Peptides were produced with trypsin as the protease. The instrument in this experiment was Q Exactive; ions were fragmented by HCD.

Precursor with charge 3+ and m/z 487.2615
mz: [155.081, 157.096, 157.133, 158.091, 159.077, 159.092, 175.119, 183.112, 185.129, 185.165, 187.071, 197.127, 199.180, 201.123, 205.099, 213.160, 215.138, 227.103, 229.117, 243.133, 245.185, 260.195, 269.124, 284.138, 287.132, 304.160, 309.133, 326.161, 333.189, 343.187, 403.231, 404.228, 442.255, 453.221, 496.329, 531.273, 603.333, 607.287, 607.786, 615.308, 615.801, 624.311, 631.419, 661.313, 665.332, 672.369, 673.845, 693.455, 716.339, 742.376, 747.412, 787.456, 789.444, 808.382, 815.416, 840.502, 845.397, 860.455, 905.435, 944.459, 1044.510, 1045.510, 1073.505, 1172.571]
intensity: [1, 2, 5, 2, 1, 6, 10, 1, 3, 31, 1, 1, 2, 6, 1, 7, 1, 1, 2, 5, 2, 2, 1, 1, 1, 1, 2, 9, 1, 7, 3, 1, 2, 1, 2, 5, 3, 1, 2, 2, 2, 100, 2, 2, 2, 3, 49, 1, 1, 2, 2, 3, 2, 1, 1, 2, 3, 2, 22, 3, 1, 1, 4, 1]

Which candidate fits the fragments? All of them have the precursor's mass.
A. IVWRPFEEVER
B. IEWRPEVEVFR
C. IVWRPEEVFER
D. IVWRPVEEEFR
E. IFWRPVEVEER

Choice A, IVWRPFEEVER. Number of matched b and y ions: 11 for A, 3 for B, 9 for C, 8 for D and 5 for E.

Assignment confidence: 0.99
Matched peaks: y9 2+ = 624.31, y10 2+ = 673.85, a2 = 185.17, y7 = 905.44, y1 = 175.12, b2 = 213.16, int(WR) = 343.19, Imm-W = 159.09, int(EV-CO) = 201.12, y8 2+ = 531.27, y3 = 403.23, y9-NH3 2+ = 615.80, y5 = 661.31, y10-NH3 2+ = 665.33, y1-NH3 = 158.09, y9-H2O 2+ = 615.31, int(EV) = 229.12, int(VWR) = 442.26, y7 2+ = 453.22, y2 = 304.16, y8-NH3 iso1 = 1045.51, y6 = 808.38, y2-NH3 = 287.13, y8-NH3 = 1044.51